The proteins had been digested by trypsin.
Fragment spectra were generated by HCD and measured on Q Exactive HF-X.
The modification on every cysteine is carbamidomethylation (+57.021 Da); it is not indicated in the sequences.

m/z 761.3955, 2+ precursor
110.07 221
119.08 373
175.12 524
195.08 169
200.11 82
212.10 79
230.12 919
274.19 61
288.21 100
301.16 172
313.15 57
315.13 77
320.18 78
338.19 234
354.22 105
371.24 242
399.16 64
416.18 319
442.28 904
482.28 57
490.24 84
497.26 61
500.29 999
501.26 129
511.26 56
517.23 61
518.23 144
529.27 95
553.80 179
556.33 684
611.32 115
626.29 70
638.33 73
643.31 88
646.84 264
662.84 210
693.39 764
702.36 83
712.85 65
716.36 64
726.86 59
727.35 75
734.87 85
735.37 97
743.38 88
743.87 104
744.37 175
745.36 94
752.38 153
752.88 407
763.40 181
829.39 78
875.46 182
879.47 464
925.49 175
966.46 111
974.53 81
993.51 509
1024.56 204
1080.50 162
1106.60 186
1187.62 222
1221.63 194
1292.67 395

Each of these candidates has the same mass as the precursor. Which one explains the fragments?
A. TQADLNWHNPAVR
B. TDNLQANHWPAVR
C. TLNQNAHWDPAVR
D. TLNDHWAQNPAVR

Candidate A.

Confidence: 0.99
Identified fragments: 230.12 b2, 442.28 y4, 693.39 y6, 556.33 y5, 175.12 y1, 993.51 y8, 879.47 y7, 752.88 precursor-NH3++, 1292.67 y11, 416.18 b4, 646.84 y11++, 110.07 imm H, 1221.63 y10, 1106.60 y9, 553.80 y9++, 1080.50 b9, 752.38 precursor-H2O++, 611.32 y10++, 966.46 b8, 529.27 b5, 643.31 b6, 702.36 y12-NH3++, 200.11 internal QA, 212.10 b2-H2O, 829.39 b7, 315.13 internal QAD, 638.33 y11-NH3++, 626.29 b6-NH3, 399.16 b4-NH3, 274.19 y2, 497.26 y8++, 511.26 b5-H2O